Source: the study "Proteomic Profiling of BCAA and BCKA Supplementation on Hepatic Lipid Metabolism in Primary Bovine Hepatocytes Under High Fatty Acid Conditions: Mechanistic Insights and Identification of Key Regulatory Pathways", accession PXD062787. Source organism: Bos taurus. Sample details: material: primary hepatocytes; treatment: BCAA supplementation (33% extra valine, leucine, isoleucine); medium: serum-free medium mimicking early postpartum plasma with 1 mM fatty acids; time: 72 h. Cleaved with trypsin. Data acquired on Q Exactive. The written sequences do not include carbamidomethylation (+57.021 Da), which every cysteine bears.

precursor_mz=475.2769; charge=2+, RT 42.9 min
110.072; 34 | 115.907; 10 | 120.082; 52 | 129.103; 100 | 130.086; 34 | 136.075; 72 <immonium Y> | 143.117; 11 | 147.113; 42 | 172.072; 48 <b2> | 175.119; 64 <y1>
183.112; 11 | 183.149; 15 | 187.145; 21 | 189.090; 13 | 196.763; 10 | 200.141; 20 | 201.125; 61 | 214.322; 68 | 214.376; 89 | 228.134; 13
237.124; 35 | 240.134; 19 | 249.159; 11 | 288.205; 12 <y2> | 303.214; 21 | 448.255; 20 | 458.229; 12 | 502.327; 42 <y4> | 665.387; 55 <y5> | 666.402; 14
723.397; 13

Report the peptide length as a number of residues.
8 amino acid residues.

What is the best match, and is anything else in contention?
1. GNIYTLIR - probable, 95%

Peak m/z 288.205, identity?
m/z 288.205 is assigned as y2, that is, the last 2 residues (IR), charge 1+.

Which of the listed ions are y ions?
y1, y2, y4 and y5.